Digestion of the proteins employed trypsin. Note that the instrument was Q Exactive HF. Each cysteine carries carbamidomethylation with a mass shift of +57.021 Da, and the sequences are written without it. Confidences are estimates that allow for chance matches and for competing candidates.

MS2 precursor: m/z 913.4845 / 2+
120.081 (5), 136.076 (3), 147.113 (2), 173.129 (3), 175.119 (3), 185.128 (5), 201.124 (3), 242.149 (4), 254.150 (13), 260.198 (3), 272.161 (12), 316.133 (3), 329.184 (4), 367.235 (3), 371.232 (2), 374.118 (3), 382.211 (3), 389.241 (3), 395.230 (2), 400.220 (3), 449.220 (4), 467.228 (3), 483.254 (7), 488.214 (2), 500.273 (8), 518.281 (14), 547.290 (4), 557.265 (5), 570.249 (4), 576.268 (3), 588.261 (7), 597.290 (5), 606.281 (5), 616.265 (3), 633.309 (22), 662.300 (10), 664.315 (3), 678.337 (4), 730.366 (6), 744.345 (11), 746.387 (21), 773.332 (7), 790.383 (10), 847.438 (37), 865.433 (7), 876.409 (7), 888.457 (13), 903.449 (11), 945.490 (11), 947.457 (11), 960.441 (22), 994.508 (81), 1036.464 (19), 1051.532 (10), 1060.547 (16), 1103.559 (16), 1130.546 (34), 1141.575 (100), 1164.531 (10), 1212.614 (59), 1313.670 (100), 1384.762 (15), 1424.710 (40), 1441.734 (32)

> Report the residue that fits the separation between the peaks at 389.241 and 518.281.
The gap equals 129.040 and corresponds to glutamate (E), which has a residue mass of 129.043.

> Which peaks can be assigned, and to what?
| m/z | ion |
|---|---|
| 120.081 | immonium F |
| 147.113 | y1 |
| 173.129 | internal SL-CO |
| 185.128 | b2 |
| 201.124 | internal SL |
| 242.149 | internal LQ |
| 254.150 | b3-H2O |
| 260.198 | y2 |
| 272.161 | b3 |
| 329.184 | internal SLQ |
| 367.235 | b4-H2O |
| 371.232 | y3-H2O |
| 374.118 | internal DEE |
| 389.241 | y3 |
| 400.220 | internal ASLQ |
| 467.228 | internal TAFF |
| 500.273 | y4-H2O |
| 518.281 | y4 |
| 633.309 | y5 |
| 746.387 | y6 |
| 847.438 | y7 |
| 994.508 | y8 |
| 1141.575 | y9 |
| 1212.614 | y10 |
| 1313.670 | y11 |
| 1424.710 | y12-NH3 |
| 1441.734 | y12 |

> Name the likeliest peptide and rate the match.
LASLQTAFFTLDEEIK
Estimated confidence: confident, 99%

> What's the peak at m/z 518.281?
The peak at m/z 518.281 belongs to y4, i.e. the last 4 residues (EEIK), charge 1+.

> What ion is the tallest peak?
The annotation at m/z 1141.575 is y9, which stands for the last 9 residues (FFTLDEEIK), charge 1+.

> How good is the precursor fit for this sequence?
Error +1.9 ppm vs. calculated m/z 913.4827.